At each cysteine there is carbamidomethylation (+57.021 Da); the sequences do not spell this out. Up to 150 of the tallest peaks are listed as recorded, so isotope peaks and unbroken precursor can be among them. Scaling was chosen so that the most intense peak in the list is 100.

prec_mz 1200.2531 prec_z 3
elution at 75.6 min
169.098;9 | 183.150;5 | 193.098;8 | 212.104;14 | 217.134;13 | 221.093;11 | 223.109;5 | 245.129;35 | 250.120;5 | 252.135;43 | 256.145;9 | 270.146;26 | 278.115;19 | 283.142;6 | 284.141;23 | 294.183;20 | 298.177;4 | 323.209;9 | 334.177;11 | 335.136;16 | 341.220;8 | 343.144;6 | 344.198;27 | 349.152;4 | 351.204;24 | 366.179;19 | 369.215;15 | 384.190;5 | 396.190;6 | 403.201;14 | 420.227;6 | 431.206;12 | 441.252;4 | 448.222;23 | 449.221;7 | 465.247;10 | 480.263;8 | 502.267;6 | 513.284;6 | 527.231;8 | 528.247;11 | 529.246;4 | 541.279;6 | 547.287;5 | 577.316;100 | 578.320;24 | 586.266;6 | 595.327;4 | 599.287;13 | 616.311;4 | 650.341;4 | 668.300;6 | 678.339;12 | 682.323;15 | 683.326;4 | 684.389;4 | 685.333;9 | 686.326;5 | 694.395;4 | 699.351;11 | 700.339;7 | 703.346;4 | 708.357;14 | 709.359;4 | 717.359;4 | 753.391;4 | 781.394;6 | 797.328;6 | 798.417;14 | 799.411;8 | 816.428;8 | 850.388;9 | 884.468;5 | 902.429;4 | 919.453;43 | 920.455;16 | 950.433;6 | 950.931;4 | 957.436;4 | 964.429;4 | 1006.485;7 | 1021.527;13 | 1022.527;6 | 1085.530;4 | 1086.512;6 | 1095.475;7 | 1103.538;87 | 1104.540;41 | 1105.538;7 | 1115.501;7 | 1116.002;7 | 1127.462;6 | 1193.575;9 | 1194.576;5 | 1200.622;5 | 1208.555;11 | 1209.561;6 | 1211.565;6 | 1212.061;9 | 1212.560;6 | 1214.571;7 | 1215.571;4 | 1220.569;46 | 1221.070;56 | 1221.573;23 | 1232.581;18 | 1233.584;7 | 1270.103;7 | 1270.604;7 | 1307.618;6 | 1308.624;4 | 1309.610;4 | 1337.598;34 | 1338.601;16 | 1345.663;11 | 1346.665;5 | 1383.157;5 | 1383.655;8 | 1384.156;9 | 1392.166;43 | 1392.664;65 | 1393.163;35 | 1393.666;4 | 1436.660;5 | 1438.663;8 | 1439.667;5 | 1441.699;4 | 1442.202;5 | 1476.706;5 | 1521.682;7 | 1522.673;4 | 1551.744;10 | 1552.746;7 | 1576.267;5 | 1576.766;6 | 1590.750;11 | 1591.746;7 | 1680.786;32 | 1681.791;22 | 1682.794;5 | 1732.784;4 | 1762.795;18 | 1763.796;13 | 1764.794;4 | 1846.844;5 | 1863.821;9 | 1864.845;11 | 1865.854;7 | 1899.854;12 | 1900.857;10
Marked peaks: y4 at 577.316; y9 at 1103.538; y24 2+ isotope at 1392.664; y21 2+ isotope at 1221.070; y21 2+ at 1220.569; internal-PAT-H2O at 252.135; y24 2+ at 1392.166; y7 at 919.453; y9 isotope at 1104.540; y24 2+ 2nd isotope at 1393.163; internal-PF at 245.129; internal-VPF at 344.198; internal-PAT at 270.146; y4 isotope at 578.320; b4 at 448.222; internal-PW at 284.141; y21 2+ 2nd isotope at 1221.573; y2 at 294.183; internal-YN at 278.115; y15 at 1762.795; y10 at 1232.581; y7 isotope at 920.455; internal-GYN at 335.136; internal-PATV at 369.215; y5 at 708.357; b8-H2O at 798.417; internal-NP at 212.104; internal-PF-CO at 217.134; y15 isotope at 1763.796; b6-NH3 at 599.287; internal-PWF at 431.206; y16 at 1899.854; internal-PISGWH at 678.339; b7-H2O at 699.351; b5-NH3 at 528.247; internal-GY at 221.093; b3 at 334.177; y13 at 1590.750; y11 at 1345.663; b29-NH3 2+ at 1551.744; y16 isotope at 1900.857; internal-PA at 169.098; y21-H2O 2+ isotope at 1212.061; internal-PW-CO at 256.145; y24-H2O 2+ 2nd isotope at 1384.156; y24-H2O 2+ isotope at 1383.655; internal-PSPNM at 527.231; internal-GY-CO at 193.098; y3 at 480.263; b8 at 816.428; b7-NH3 at 700.339; y22 2+ at 1270.103; y10-H2O at 1214.571; y13 isotope at 1591.746; y19 2+ isotope at 1116.002; y19 2+ at 1115.501; y8 at 1006.485; y22 2+ isotope at 1270.604; y10 isotope at 1233.584; b4 isotope at 449.221; y9 2nd isotope at 1105.538; y21-H2O 2+ 2nd isotope at 1212.560; y16 2+ at 950.433; internal-PSPN at 396.190; internal-NPA at 283.142; y9-NH3 at 1086.512; a4 at 420.227; y21-H2O 2+ at 1211.565; internal-PISGW at 541.279; y28 2+ isotope at 1576.766; internal-PNM at 343.144; y11 isotope at 1346.665; internal-NPAT at 384.190; y25 2+ isotope at 1442.202; y28 2+ at 1576.267; y12 at 1476.706; y24-H2O 2+ at 1383.157; internal-YN-CO at 250.120; y7-NH3 at 902.429; b5-NH3 isotope at 529.246; internal-TVP at 298.177; y25 2+ at 1441.699; b7 at 717.359; y15 2nd isotope at 1764.794; y16 2+ isotope at 950.931; y24 2+ 3rd isotope at 1393.666; b6 at 616.311; y9-H2O at 1085.530; y10-H2O isotope at 1215.571; internal-PFVP at 441.252; y5 isotope at 709.359
Shortlist:
* IGYNPATVPFVPISGWHGDNMLEPSPNMPWFK - secure, 99%
PTMs: none
Molecular formula: C169H240N40O44S2
Calculated monoisotopic mass: 3597.7214 Da
Precursor error: +4.5 ppm
Share of listed intensity explained: 74%
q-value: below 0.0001
Protein: Elongation factor 1-alpha (EEF1A2, A0A6J2FH16)
Position in protein: 181-212
Species: Zalophus californianus

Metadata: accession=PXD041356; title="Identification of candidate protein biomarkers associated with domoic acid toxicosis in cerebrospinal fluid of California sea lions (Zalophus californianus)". Sample species: Zalophus californianus. Conditions of this sample: material: cerebrospinal fluid; setting: stranded animals in rehabilitation, collected post-mortem. Enzymatic digestion was performed using trypsin. The experiment used Orbitrap Fusion Lumos as its mass spectrometer.